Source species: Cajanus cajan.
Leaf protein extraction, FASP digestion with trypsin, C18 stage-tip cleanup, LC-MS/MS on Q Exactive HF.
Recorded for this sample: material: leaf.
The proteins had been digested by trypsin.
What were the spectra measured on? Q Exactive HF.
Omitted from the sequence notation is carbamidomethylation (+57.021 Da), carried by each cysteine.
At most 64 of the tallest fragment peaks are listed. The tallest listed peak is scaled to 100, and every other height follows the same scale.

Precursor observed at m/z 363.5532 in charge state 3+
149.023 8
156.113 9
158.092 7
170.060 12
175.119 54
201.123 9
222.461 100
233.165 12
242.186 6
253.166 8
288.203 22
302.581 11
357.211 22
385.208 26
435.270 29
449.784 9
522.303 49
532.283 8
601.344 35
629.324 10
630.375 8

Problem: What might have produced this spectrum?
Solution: LKDLPSFIR, probability 0.99

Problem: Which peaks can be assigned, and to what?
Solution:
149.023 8 n/a
156.113 9 n/a
158.092 7 y_1-NH3
170.060 12 n/a
175.119 54 y_1
201.123 9 n/a
222.461 100 n/a
233.165 12 n/a
242.186 6 b_2
253.166 8 n/a
288.203 22 y_2
302.581 11 n/a
357.211 22 b_3
385.208 26 n/a
435.270 29 y_3
449.784 9 n/a
522.303 49 y_4
532.283 8 n/a
601.344 35 y_5-H2O
629.324 10 n/a
630.375 8 n/a

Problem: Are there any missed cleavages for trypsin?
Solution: Yes, 1: after K2.

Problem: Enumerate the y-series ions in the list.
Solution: y1, y2, y3 and y4.